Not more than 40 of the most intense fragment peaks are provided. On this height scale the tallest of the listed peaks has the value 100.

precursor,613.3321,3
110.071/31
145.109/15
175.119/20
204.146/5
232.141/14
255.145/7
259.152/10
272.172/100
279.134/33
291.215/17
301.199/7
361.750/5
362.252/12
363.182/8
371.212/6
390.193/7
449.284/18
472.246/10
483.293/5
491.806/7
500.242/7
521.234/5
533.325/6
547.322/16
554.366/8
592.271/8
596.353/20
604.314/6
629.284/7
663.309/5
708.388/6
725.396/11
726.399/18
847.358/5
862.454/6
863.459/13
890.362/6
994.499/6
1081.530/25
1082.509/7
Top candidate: (itraq4)-HK(itraq4)PVTNQIESHPY, probability 0.65 or another sequence or form, probability 0.35
Fragment matches: 110.071 (Imm-H); 145.109 (whole tag); 279.134 (y(2)+); 483.293 (b(6)++); 547.322 (b(7)++); 554.366 (b(2)+)

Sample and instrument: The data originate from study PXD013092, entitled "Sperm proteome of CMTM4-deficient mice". Origin (species): Mus musculus. Recorded for this sample: material: sperm; itraq mix: Cmtm4 knockout and wild type. Digestion enzyme: trypsin. What were the spectra measured on? Q Exactive.